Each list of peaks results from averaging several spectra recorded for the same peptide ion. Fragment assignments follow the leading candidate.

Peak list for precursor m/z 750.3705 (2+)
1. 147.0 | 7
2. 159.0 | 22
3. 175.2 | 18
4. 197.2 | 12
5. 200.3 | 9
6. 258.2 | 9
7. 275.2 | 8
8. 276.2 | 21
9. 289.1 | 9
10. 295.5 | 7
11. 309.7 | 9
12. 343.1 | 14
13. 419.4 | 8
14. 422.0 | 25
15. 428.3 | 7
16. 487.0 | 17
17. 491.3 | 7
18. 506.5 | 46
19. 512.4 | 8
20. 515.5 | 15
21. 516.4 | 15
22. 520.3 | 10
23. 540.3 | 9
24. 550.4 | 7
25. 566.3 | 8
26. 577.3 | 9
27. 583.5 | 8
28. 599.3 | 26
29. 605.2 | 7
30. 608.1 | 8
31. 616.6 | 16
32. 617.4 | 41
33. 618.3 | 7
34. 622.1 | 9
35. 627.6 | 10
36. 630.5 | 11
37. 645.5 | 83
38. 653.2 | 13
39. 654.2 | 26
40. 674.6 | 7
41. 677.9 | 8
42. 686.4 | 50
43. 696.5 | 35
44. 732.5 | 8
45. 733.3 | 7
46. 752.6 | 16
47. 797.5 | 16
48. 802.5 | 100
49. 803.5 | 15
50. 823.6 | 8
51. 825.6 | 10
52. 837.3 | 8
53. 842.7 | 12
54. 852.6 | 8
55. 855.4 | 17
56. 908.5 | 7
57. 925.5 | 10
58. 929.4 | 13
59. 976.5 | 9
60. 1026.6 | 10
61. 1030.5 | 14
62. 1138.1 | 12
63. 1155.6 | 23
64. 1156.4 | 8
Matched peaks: {"147.0": "y1 +K", "343.1": "y3 +PV", "599.3": "y5 +QQ", "696.5": "y6 +P", "797.5": "y7 +T", "925.5": "y8 +Q", "1026.6": "y9 +T", "1155.6": "y10 +E", "159.0": "b2 +SA", "908.5": "y8-NH3", "1156.4": "y10 iso1"}
Leading candidate: SAN[Deamidated]AETQTPQQPVK
Chance of being right: 99%
Modifications: deamidation on N3
Matched intensity: 17%
Protein match: Multidrug export protein EmrA (emrA, P27303)
Location: 2-15
Protein's organism: Escherichia coli
Order not shown by the fragments: S1-A2, N3-A4, P12-V13

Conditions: Source organism: Escherichia coli. Fragmentation | HCD. MS2 resolution: low (0.5 m/z tolerance).